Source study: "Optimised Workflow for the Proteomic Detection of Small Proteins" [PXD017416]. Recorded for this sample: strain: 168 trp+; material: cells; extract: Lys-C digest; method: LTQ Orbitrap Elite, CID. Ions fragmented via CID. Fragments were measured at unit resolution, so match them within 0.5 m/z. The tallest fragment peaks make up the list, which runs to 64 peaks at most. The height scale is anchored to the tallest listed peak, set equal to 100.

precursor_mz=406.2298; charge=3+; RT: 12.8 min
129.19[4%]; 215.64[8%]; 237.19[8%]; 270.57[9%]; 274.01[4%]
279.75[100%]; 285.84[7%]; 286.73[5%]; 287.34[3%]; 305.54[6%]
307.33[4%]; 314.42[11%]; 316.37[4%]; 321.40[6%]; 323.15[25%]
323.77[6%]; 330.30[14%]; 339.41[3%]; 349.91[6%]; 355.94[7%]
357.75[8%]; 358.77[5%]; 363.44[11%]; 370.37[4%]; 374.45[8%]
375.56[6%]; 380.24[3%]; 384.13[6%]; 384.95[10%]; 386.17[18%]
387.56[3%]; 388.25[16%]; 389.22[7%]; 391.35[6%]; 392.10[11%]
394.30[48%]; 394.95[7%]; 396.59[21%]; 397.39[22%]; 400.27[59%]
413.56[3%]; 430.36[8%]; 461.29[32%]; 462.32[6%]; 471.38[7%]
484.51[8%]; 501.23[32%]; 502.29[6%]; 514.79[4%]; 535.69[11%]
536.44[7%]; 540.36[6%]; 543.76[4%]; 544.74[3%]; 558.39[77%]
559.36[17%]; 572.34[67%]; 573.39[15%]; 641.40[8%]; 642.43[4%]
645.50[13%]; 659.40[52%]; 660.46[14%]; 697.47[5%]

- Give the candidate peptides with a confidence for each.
  [+43.0058]-SRTIASPSARK
Confidence: strong, 85%
Runners-up: another sequence or form (very weak, 15%)

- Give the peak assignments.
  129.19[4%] [y1-H2O]; 215.64[8%] [unassigned]; 237.19[8%] [unassigned]; 270.57[9%] [unassigned]; 274.01[4%] [unassigned]
279.75[100%] [y5++]; 285.84[7%] [unassigned]; 286.73[5%] [unassigned]; 287.34[3%] [unassigned]; 305.54[6%] [unassigned]
307.33[4%] [unassigned]; 314.42[11%] [y6-H2O++]; 316.37[4%] [unassigned]; 321.40[6%] [unassigned]; 323.15[25%] [y6++]
323.77[6%] [unassigned]; 330.30[14%] [b6++]; 339.41[3%] [unassigned]; 349.91[6%] [unassigned]; 355.94[7%] [unassigned]
357.75[8%] [unassigned]; 358.77[5%] [unassigned]; 363.44[11%] [unassigned]; 370.37[4%] [unassigned]; 374.45[8%] [y3]
375.56[6%] [unassigned]; 380.24[3%] [unassigned]; 384.13[6%] [unassigned]; 384.95[10%] [unassigned]; 386.17[18%] [unassigned]
387.56[3%] [unassigned]; 388.25[16%] [b3]; 389.22[7%] [unassigned]; 391.35[6%] [unassigned]; 392.10[11%] [unassigned]
394.30[48%] [unassigned]; 394.95[7%] [unassigned]; 396.59[21%] [unassigned]; 397.39[22%] [unassigned]; 400.27[59%] [precursor-H2O+++]
413.56[3%] [unassigned]; 430.36[8%] [unassigned]; 461.29[32%] [y4]; 462.32[6%] [y4 isotope]; 471.38[7%] [unassigned]
484.51[8%] [unassigned]; 501.23[32%] [b4]; 502.29[6%] [b4 isotope]; 514.79[4%] [unassigned]; 535.69[11%] [unassigned]
536.44[7%] [unassigned]; 540.36[6%] [unassigned]; 543.76[4%] [unassigned]; 544.74[3%] [unassigned]; 558.39[77%] [y5]
559.36[17%] [y5 isotope]; 572.34[67%] [b5]; 573.39[15%] [b5 isotope]; 641.40[8%] [b6-H2O]; 642.43[4%] [b6-H2O isotope]
645.50[13%] [y6]; 659.40[52%] [b6]; 660.46[14%] [b6 isotope]; 697.47[5%] [unassigned]

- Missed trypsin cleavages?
  Cleavage did not occur after R2 and R10; the total is 2.

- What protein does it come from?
  Dihydrolipoyllysine-residue succinyltransferase component of 2-oxoglutarate dehydrogenase complex (odhB, P16263), residues 120 to 130.

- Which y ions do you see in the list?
  y3, y4, y5 and y6.